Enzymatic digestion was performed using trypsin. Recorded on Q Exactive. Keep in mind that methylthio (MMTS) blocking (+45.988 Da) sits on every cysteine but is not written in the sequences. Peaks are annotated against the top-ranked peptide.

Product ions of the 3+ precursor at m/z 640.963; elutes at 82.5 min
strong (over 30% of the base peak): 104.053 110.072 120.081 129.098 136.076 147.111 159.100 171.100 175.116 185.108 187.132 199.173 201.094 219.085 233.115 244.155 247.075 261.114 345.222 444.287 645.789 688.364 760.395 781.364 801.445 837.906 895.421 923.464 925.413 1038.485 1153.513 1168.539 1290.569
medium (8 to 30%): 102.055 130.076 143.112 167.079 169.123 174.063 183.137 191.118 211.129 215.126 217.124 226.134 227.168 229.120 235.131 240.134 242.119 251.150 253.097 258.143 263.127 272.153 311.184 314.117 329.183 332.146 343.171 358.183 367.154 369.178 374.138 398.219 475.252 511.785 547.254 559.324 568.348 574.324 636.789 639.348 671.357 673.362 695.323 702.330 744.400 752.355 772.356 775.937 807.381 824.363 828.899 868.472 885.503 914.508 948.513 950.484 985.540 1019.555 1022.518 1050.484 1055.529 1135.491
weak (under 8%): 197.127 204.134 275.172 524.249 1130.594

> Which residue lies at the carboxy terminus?
Arginine (R)

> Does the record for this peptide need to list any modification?
No, none.

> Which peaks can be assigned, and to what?
y1 +R 175.116
y3 +VA 345.222
y5 +DV 559.324
y6 +N 673.362
y7 +S 760.395
y8 +Y 923.464
y9 +D 1038.485
y10 +D 1153.513
y11 +H 1290.569
y11++ 645.789
y12++ +L 702.330
y14++ +GT 781.364
y15++ +I 837.906
y16++ +D 895.421
b2 +MD 247.075
y10-H2O 1135.491
y11-H2O++ 636.789
y14-H2O++ 772.356
y15-H2O++ 828.899
imm. M 104.053
imm. H 110.072
imm. Y 136.076

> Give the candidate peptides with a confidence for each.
{"MDIGTLHDDYSNDVVAR": "almost certain"}

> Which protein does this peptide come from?
Lysozyme g (P27042), residues 186 to 202 (not unique: other genes encoding it, 1).

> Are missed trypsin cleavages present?
Missed cleavages: none.

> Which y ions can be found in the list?
y1, y3, y5, y6, y7, y8, y9, y10, y11, y12, y14, y15 and y16.

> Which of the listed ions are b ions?
b2.